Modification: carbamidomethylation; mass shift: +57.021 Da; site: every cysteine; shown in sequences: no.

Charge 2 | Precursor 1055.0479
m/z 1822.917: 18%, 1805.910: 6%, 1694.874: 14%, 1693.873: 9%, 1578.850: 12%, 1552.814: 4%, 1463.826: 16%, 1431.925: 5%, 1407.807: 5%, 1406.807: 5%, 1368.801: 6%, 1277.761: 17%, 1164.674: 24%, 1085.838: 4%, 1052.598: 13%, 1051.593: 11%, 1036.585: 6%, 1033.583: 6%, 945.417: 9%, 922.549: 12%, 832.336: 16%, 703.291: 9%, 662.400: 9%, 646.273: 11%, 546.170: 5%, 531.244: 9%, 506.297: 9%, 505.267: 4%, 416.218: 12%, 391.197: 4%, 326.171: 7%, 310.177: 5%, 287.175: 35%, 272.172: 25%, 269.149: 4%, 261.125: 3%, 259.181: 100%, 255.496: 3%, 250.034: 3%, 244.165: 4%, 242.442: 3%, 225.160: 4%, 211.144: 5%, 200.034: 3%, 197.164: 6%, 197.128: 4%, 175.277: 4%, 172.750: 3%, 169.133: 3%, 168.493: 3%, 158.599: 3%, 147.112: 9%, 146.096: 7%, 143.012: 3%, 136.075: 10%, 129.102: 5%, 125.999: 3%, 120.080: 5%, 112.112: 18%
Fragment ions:
120.080,F immonium
129.102,y1-H2O+
136.075,Y immonium
146.096,a1+
147.112,y1+
169.133,PV-CO internal
197.128,PV internal
259.181,a2+
287.175,b2+
310.177,y2+
416.218,b3+
506.297,y4+
531.244,b4+
646.273,b5+
662.400,y5+
703.291,b6+
832.336,b7+
922.549,y7+
945.417,b8+
1033.583,y8-H2O+
1051.593,y8+
1052.598,y8+ M+1
1164.674,y9+
1277.761,y10+
1406.807,y11+
1407.807,y11+ M+1
1463.826,y12+
1578.850,y13+
1693.873,y14+
1694.874,y14+ M+1
1805.910,y15-NH3+
1822.917,y15+
Proposed peptide: [Delta:H(2)C(2)]-FLEDDGEILEFLRPVYK [0.85]
Mods: an acetaldehyde adduct on the N-terminus
Calculated mass: 2108.0830 Da
Share of listed intensity explained: 75%
Bonds covered: 13 of 16
Order not shown by the fragments: F1-L2, F11-L12, P14-V15

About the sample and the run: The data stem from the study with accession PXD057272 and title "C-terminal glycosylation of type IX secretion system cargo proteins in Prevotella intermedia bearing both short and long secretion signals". Source species: Prevotella intermedia ATCC 25611 = DSM 20706. The sample: strain: ATCC 25611; medium: brain-heart infusion and tryptic soy broth with hemin, vitamin K and cysteine; time: 24 h growth. The proteins had been digested by trypsin. The mass spectrometer was Orbitrap Fusion Lumos.